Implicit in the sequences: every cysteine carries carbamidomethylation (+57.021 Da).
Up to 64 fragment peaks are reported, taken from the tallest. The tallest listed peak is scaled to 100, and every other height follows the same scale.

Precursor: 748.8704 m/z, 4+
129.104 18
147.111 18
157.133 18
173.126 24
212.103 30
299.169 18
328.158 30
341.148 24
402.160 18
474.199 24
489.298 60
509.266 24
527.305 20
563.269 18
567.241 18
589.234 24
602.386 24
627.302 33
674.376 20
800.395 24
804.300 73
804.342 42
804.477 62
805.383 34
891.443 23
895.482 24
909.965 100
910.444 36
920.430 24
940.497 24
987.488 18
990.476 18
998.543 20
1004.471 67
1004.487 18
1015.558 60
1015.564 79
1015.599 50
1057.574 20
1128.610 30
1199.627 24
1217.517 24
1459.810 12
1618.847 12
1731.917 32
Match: AINPEAGFFGVAPGTAM(ox)DTNPNAMLTIQK
Est. probability: 0.90
Runners-up: none close
Formula: C131H206N34O42S2 | Backbone bonds with an ion: 8 of 28 | Measured neutral mass: 2991.452 Da
Ion assignments:
147.111,y1
157.133,a2
299.169,b3
474.199,int(PGTAM(ox))
489.298,y4
602.386,y5
800.395,b8
804.477,y7
998.543,y9-NH3
1004.487,b10
1015.558,y9

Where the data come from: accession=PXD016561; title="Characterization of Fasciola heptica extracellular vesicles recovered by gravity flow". organism=Fasciola hepatica. The study characterises the protein cargo of extracellular vesicles released in vitro by adult Fasciola hepatica and isolated by a gravity flow dialysis method, comparing it with vesicles from differential centrifugation, and tests their immunomodulatory effects on murine dendritic cells. The deposited data are a shotgun proteomics identification of the gravity-flow vesicles. Sample conditions: material: extracellular vesicles from excretory-secretory products; time: adult stage, 5 h culture; extract: gravity flow dialysis isolation. Proteolytic enzyme: trypsin.